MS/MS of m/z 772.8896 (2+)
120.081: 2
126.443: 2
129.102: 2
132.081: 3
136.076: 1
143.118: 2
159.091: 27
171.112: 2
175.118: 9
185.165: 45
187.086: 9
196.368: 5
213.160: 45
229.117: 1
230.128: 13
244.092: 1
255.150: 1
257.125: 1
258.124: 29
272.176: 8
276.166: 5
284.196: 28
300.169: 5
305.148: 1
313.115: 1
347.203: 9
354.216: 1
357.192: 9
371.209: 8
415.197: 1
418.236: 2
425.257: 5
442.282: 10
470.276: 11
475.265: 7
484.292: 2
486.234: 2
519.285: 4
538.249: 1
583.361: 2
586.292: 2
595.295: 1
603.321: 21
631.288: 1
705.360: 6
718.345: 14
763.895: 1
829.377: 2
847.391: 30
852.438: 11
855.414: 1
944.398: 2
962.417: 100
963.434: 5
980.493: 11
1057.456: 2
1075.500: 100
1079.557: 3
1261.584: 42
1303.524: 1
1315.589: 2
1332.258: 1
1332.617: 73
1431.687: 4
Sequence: IVAWLDEN(deam)QQATR (almost certain)
Elemental formula: C67H105N19O23
Monoisotopic mass: 1543.7631 Da
Mass error: +1.0 ppm
Share of listed intensity explained: 89%
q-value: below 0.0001
From protein: Heat shock protein 70 (SMACR_08900, A0A8S8ZGZ7)
Position in protein: 576-588
Protein's organism: Sordaria macrospora
Precursor neutral mass: 1543.765 Da
Residues the ladder does not order: none
Peaks accounted for:
- y1, 175.12
- y2, 276.17
- y3, 347.20
- y4, 475.27
- y5, 603.32
- y6, 718.35
- y7, 847.39
- y8, 962.42
- y9, 1075.50
- y9++, 538.25
- y10, 1261.58
- y10++, 631.29
- y11, 1332.62
- y12, 1431.69
- b2, 213.16
- b3, 284.20
- b4, 470.28
- b5, 583.36
- y5-NH3, 586.29
- y7-H2O, 829.38
- y7-H2O++, 415.20
- y8-H2O, 944.40
- y11-NH3, 1315.59
- a2, 185.17
- a4, 442.28
- internal VA-CO, 143.12
- internal VA, 171.11
- internal LD, 229.12
- internal AW-CO, 230.13
- internal N(deam)Q, 244.09
- internal QQ, 257.13
- internal AW, 258.12
- internal WL-CO, 272.18
- internal WL, 300.17
- internal VAW, 357.19
- internal AWL, 371.21
- internal AWLD, 486.23
- imm(W), 159.09

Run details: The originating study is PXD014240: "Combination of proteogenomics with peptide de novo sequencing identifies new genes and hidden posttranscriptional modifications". Taxon: Sordaria macrospora. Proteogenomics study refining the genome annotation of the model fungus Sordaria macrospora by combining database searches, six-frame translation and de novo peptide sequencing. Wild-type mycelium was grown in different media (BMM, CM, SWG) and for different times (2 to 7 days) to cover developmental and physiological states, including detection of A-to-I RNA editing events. The sample: strain: R19027 (wild type); genotype: wild type; genome: PRJNA391581; material: mycelium; time: 7 days; medium: BMM liquid medium; method: trypsin digestion, pH 8. The peptides result from digestion with trypsin.